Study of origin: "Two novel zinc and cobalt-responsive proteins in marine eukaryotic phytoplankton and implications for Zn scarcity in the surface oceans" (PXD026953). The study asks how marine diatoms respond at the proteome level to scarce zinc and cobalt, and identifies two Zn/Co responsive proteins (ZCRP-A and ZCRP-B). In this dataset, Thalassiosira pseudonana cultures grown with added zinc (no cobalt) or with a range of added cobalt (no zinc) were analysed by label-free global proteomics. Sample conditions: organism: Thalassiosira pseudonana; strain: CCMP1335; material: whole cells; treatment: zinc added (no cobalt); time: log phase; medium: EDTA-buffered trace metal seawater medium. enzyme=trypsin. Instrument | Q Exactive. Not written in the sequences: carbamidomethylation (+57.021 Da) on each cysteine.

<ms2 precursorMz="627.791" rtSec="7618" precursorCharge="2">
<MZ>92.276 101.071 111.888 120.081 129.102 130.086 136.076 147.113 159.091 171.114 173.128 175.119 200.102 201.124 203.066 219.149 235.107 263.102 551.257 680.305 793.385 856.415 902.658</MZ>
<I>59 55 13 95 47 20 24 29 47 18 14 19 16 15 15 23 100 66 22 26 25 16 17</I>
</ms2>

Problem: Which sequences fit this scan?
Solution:
1) DFAQLEDFNR: 0.99

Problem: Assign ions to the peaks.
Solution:
a2 235.107
imm. F 120.081
b2 263.102
imm. Q 101.071
y5 680.305
y6 793.385
y4 551.257
y1 175.119
internal AQ 200.102